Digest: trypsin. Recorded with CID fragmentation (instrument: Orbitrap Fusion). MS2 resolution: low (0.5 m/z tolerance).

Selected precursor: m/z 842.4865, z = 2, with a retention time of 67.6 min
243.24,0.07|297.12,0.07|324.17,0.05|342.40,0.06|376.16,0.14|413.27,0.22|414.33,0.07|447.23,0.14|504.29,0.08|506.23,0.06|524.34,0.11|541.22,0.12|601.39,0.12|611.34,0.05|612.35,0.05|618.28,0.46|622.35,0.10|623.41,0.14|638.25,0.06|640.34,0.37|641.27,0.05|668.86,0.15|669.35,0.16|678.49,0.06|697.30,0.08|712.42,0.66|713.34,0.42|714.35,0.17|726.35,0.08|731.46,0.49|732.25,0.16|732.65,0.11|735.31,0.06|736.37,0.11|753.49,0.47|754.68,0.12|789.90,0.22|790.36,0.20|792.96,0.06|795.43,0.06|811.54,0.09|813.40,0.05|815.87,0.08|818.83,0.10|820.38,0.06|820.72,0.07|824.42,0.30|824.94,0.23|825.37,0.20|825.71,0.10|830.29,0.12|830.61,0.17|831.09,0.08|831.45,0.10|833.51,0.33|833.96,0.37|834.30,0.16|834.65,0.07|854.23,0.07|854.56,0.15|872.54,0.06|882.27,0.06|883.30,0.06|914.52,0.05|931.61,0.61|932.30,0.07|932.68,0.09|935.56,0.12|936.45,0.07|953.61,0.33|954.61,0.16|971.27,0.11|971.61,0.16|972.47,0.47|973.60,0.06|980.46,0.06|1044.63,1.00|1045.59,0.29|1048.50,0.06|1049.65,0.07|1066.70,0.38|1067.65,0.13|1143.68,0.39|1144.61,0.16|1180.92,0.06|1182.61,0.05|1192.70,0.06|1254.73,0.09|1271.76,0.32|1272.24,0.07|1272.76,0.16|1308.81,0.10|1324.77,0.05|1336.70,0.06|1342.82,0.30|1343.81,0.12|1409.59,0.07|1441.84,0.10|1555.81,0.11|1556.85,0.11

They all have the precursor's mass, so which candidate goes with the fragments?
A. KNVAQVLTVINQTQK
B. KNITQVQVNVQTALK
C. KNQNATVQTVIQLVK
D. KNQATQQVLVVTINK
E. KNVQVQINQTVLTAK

A, KNVAQVLTVINQTQK.

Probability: 99%
Peak annotations:
376.16,y3
504.29,y4
618.28,y5
731.46,y6
830.61,y7
931.61,y8
1044.63,y9
1143.68,y10
1271.76,y11
1342.82,y12
1441.84,y13
1555.81,y14
243.24,b2
413.27,b4
541.22,b5
640.34,b6
753.49,b7
854.56,b8
953.61,b9
1066.70,b10
1308.81,b12
601.39,y5-NH3
813.40,y7-NH3
914.52,y8-NH3
1254.73,y11-NH3
1324.77,y12-H2O
324.17,b3-H2O
524.34,b5-NH3
622.35,b6-H2O
623.41,b6-NH3
736.37,b7-NH3
935.56,b9-H2O
1049.65,b10-NH3
612.35,a6
833.51,prec-H2O++
414.33,b4 M+1
641.27,b6 M+1
754.68,b7 M+1
936.45,b9-H2O M+1
954.61,b9 M+1
1045.59,y9 M+1
1067.65,b10 M+1
1144.61,y10 M+1
1343.81,y12 M+1
1556.85,y14 M+1